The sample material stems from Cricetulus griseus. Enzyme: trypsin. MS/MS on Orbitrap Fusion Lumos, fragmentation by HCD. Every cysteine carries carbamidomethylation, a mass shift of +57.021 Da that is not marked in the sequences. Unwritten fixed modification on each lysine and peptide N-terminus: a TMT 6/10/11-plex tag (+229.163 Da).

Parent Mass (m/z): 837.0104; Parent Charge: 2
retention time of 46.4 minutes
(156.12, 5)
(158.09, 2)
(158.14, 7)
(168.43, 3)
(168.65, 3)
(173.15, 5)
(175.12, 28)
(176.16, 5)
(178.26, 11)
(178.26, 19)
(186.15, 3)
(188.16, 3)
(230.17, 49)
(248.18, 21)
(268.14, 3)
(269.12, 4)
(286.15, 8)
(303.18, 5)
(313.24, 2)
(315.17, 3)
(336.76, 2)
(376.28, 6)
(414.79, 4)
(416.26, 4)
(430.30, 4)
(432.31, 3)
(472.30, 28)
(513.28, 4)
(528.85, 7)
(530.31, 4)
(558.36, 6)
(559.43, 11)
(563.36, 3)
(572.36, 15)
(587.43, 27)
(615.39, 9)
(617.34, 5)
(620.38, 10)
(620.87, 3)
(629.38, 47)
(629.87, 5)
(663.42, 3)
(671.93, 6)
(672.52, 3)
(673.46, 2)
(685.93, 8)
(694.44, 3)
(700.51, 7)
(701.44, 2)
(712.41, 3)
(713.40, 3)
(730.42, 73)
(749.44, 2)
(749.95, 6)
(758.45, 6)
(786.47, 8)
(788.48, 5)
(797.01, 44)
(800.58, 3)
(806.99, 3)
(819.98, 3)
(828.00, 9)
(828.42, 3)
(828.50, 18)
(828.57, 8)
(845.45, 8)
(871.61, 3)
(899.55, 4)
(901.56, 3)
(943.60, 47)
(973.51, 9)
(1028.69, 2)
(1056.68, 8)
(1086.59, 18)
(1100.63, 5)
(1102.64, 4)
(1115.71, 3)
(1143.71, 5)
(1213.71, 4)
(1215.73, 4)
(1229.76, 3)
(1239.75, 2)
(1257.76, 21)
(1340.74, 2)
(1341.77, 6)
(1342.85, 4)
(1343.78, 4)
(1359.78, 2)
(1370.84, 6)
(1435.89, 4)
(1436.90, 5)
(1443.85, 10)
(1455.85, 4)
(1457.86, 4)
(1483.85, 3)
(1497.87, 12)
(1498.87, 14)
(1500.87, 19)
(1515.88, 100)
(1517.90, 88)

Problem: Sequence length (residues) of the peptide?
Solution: The peptide has 10 residues.

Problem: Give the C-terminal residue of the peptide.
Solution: It is arginine (R).

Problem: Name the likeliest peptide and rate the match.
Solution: KLQDLSNIQR (almost certain)

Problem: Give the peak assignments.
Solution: 158.09 [y1-NH3]; 175.12 [y1]; 230.17 [intact tag]; 286.15 [y2-NH3]; 303.18 [y2]; 315.17 [internal LSN]; 416.26 [y3]; 513.28 [y4-NH3]; 528.85 [b5++]; 530.31 [y4]; 559.43 [a1]; 563.36 [b6-H2O++]; 572.36 [b6++]; 587.43 [b1]; 617.34 [y5]; 620.38 [b7-H2O++]; 620.87 [b7-NH3++]; 629.38 [b7++]; 672.52 [a2]; 685.93 [b8++]; 700.51 [b2]; 712.41 [y6-H2O]; 713.40 [y6-NH3]; 730.42 [y6]; 749.95 [b9++]; 800.58 [a3]; 828.00 [precursor-H2O++]; 828.42 [y7-NH3]; 828.50 [precursor-NH3++]; 828.57 [b3]; 845.45 [y7]; 943.60 [b4]; 973.51 [y8]; 1028.69 [a5]; 1056.68 [b5]; 1086.59 [y9]; 1115.71 [a6]; 1143.71 [b6]; 1229.76 [a7]; 1239.75 [b7-H2O]; 1257.76 [b7]; 1342.85 [a8]; 1370.84 [b8]

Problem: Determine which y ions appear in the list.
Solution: y1, y2, y3, y4, y5, y6, y7, y8 and y9.